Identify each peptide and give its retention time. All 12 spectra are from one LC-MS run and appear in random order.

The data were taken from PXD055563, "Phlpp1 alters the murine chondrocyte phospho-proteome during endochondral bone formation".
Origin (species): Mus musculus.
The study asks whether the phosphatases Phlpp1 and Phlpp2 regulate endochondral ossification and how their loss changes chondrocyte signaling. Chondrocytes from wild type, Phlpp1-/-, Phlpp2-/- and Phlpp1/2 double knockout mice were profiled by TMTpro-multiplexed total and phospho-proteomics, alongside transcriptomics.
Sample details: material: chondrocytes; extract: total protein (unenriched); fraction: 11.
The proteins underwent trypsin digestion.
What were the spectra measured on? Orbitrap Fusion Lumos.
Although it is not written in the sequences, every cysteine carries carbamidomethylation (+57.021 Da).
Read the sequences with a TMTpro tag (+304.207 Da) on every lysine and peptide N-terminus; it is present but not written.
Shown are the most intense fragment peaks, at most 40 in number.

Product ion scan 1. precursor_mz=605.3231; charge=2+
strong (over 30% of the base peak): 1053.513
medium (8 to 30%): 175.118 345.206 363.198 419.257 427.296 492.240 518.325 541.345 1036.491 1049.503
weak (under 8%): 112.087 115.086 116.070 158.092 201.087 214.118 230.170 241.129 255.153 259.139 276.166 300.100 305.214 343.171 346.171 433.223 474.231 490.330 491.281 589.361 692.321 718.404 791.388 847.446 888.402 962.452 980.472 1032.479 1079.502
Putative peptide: NVAEESTR (0.99)
Peaks accounted for: 112.087 is immonium R-NH3, 158.092 is y1-NH3, 175.118 is y1, 259.139 is y2-NH3, 276.166 is y2, 305.214 is tag ion, 346.171 is y3-NH3, 363.198 is y3, 419.257 is b1, 474.231 is y4-H2O, 490.330 is a2, 492.240 is y4, 518.325 is b2, 589.361 is b3, 692.321 is y6, 718.404 is b4, 791.388 is y7, 847.446 is b5
tR = 27.9 min

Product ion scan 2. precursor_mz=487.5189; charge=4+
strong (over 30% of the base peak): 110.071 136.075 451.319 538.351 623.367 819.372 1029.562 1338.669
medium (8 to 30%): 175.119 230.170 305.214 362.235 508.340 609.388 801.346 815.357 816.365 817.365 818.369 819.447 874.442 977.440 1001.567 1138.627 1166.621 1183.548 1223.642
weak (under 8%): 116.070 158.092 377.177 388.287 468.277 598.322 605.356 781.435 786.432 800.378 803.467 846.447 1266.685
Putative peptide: GPTSRPEHGDASK (0.99)
Peaks accounted for: 110.071 is immonium H, 305.214 is tag ion, 362.235 is b1, 451.319 is y1, 538.351 is y2, 609.388 is y3, 781.435 is y5, 803.467 is b5, 1001.567 is a7, 1029.562 is b7, 1138.627 is a8, 1166.621 is b8, 1223.642 is b9, 1338.669 is b10
tR = 24.9 min

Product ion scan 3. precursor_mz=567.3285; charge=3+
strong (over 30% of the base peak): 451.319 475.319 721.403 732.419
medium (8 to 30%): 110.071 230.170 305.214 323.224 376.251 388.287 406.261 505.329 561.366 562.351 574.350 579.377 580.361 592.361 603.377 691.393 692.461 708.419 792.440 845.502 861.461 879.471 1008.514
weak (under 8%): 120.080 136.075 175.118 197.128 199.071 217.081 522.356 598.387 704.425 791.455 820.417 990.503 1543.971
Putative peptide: TVSEASELQK (0.99)
Peaks accounted for: 199.071 is int(SE-H2O), 217.081 is int(SE), 305.214 is tag ion, 406.261 is b1, 451.319 is y1, 505.329 is b2, 561.366 is y2-H2O, 562.351 is y2-NH3, 574.350 is b3-H2O, 579.377 is y2, 592.361 is b3, 692.461 is y3, 721.403 is b4, 792.440 is b5, 861.461 is b6-H2O, 879.471 is b6, 990.503 is b7-H2O, 1008.514 is b7
Probable co-eluting peptide: AVQEIM(ox)QEK, 3+, precursor 567.32. Ions: 475.319 is b2, 580.361 is y2, 603.377 is b3, 708.419 is y3, 732.419 is b4, 845.502 is b5
tR = 60.8 min

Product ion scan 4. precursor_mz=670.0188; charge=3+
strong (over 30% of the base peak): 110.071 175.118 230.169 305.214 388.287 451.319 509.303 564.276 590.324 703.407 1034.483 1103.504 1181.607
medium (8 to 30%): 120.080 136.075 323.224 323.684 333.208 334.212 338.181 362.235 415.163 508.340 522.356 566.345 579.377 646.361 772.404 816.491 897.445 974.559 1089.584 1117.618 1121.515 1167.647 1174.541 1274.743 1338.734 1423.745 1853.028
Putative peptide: GFHSGEDSALITTAAAR (0.99)
Peaks accounted for: 110.071 is immonium H, 120.080 is immonium F, 175.118 is y1, 305.214 is tag ion, 323.684 is b3++, 362.235 is b1, 509.303 is b2, 590.324 is y6, 646.361 is b3, 703.407 is y7, 772.404 is b5-H2O, 816.491 is y8, 974.559 is y10, 1034.483 is b7, 1089.584 is y11, 1103.504 is b8-H2O, 1121.515 is b8, 1174.541 is b9-H2O
tR = 64.1 min

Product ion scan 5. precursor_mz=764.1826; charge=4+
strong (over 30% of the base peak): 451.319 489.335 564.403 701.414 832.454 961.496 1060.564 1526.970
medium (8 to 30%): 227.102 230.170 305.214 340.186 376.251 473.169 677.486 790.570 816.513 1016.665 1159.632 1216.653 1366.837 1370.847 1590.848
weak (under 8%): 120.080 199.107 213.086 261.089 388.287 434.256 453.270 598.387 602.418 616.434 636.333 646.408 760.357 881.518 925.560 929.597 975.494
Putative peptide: ALPDMEVVGLNFSSATTPELLLK (0.99)
Peaks accounted for: 120.080 is immonium F, 199.107 is int(TP), 213.086 is int(PD), 227.102 is int(PE), 261.089 is int(ME), 305.214 is tag ion, 340.186 is int(PEL), 376.251 is b1, 451.319 is y1, 453.270 is int(PELL), 473.169 is int(PDME), 489.335 is b2, 564.403 is y2, 677.486 is y3, 701.414 is b4, 790.570 is y4, 832.454 is b5, 961.496 is b6, 1016.665 is y6, 1060.564 is b7, 1159.632 is b8, 1216.653 is b9, 1590.848 is b12
tR = 127.1 min

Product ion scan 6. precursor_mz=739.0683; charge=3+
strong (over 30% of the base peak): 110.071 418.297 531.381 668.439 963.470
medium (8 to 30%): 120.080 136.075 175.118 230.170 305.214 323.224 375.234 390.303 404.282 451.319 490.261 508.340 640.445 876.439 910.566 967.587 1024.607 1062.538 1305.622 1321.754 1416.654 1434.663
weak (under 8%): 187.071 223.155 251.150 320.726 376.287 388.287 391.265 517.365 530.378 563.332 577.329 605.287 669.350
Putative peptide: ILHIEGGEVSGTIDDSIR (0.99)
Peaks accounted for: 110.071 is immonium H, 175.118 is y1, 187.071 is int(EG), 223.155 is int(LH-CO), 251.150 is int(LH), 305.214 is tag ion, 375.234 is y3, 390.303 is a1, 391.265 is b4++, 418.297 is b1, 490.261 is y4, 531.381 is b2, 577.329 is b8++, 605.287 is y5, 640.445 is a3, 668.439 is b3, 876.439 is y8, 910.566 is b5, 963.470 is y9, 967.587 is b6, 1024.607 is b7, 1062.538 is y10, 1305.622 is y13, 1416.654 is y14-H2O, 1434.663 is y14
tR = 86.8 min

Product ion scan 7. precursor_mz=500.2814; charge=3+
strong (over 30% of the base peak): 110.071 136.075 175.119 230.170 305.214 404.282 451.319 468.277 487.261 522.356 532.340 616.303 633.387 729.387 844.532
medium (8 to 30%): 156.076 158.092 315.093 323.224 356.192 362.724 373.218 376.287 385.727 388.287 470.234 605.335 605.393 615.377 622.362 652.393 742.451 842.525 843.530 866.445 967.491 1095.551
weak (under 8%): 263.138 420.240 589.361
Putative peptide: VQTHLENPTR (0.99)
Peaks accounted for: 110.071 is immonium H, 158.092 is y1-NH3, 175.119 is y1, 305.214 is tag ion, 356.192 is y3-NH3, 373.218 is y3, 376.287 is a1, 385.727 is b4++, 404.282 is b1, 470.234 is y4-NH3, 487.261 is y4, 532.340 is b2, 605.393 is a3, 615.377 is b3-H2O, 616.303 is y5, 633.387 is b3, 729.387 is y6, 866.445 is y7, 967.491 is y8, 1095.551 is y9
tR = 41.8 min

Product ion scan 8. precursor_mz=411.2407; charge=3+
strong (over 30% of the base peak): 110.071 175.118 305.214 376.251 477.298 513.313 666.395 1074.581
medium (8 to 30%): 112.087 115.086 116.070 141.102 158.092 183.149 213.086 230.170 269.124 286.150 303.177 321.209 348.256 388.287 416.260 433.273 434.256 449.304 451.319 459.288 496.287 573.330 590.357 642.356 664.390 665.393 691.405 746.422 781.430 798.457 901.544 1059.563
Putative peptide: EREPIQR (0.99)
Peaks accounted for: 112.087 is immonium R-NH3, 158.092 is y1-NH3, 175.118 is y1, 286.150 is y2-NH3, 303.177 is y2, 305.214 is tag ion, 416.260 is y3, 434.256 is b1, 496.287 is y4-NH3, 513.313 is y4, 573.330 is b2-NH3, 590.357 is b2, 642.356 is y5, 691.405 is a3, 781.430 is y6-NH3, 798.457 is y6
tR = 24.3 min

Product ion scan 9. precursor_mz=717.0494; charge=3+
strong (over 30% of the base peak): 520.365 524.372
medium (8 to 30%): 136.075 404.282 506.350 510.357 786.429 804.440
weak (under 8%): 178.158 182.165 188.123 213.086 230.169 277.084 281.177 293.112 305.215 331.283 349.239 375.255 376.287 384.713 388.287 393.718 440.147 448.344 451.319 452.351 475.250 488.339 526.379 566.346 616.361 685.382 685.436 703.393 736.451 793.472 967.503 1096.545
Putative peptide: VPDSTYEM(ox)IGGLDK (0.99)
Peaks accounted for: 136.075 is immonium Y, 305.215 is tag ion, 376.287 is a1, 404.282 is b1, 440.147 is int(YEM(ox)), 451.319 is y1, 566.346 is y2, 616.361 is b3, 685.382 is b4-H2O, 703.393 is b4, 736.451 is y4, 786.429 is b5-H2O, 793.472 is y5, 804.440 is b5, 967.503 is b6, 1096.545 is b7
tR = 84.5 min

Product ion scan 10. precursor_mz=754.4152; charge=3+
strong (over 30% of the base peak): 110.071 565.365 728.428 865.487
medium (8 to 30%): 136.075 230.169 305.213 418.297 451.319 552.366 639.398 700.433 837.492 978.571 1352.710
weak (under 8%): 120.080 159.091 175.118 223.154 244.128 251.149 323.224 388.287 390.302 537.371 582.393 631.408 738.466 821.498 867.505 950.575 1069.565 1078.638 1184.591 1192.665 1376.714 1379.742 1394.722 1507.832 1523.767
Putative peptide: LFYHIVDSDEVSTK (0.99)
Peaks accounted for: 110.071 is immonium H, 120.080 is immonium F, 136.075 is immonium Y, 223.154 is int(HI-CO), 251.149 is int(HI), 305.213 is tag ion, 390.302 is a1, 418.297 is b1, 451.319 is y1, 537.371 is a2, 552.366 is y2, 565.365 is b2, 639.398 is y3, 700.433 is a3, 728.428 is b3, 738.466 is y4, 837.492 is a4, 865.487 is b4, 867.505 is y5, 950.575 is a5, 978.571 is b5, 1069.565 is y7, 1184.591 is y8, 1192.665 is b7, 1376.714 is b9-H2O, 1394.722 is b9, 1523.767 is b10
tR = 92.6 min

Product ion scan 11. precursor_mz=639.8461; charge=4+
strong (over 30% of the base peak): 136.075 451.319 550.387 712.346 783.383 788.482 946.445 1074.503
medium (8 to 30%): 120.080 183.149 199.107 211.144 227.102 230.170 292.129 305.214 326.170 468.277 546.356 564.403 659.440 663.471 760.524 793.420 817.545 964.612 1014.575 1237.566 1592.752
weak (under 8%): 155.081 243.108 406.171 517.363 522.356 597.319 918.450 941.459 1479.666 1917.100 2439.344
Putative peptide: YEDAYQYQNIFGPLVK (0.99)
Peaks accounted for: 120.080 is immonium F, 136.075 is immonium Y, 155.081 is int(GP), 183.149 is int(PL-CO), 211.144 is int(PL), 243.108 is int(QN), 292.129 is int(YQ), 305.214 is tag ion, 406.171 is int(YQN), 451.319 is y1, 468.277 is b1, 550.387 is y2, 597.319 is b2, 663.471 is y3, 712.346 is b3, 760.524 is y4, 783.383 is b4, 817.545 is y5, 918.450 is a5, 946.445 is b5, 964.612 is y6, 1074.503 is b6, 1237.566 is b7, 1479.666 is b9, 1592.752 is b10
tR = 112.0 min

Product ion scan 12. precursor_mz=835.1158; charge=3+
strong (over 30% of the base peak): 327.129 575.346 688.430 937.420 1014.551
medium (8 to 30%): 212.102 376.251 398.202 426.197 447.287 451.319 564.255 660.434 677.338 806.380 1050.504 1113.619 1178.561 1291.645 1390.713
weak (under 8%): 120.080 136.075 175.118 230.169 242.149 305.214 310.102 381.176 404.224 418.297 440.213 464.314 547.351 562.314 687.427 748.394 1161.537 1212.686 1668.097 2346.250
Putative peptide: AAQLPNDVVLQIMELCGATR (0.99)
Peaks accounted for: 175.118 is y1, 212.102 is int(PN), 242.149 is int(QL), 305.214 is tag ion, 327.129 is int(PND), 376.251 is b1, 404.224 is y4, 426.197 is int(PNDV), 440.213 is int(LPND), 447.287 is b2, 547.351 is a3, 564.255 is y5, 575.346 is b3, 660.434 is a4, 677.338 is y6, 688.430 is b4, 806.380 is y7, 937.420 is y8, 1014.551 is b7, 1050.504 is y9, 1113.619 is b8, 1161.537 is y10-NH3, 1178.561 is y10, 1212.686 is b9, 1291.645 is y11, 1390.713 is y12
tR = 125.1 min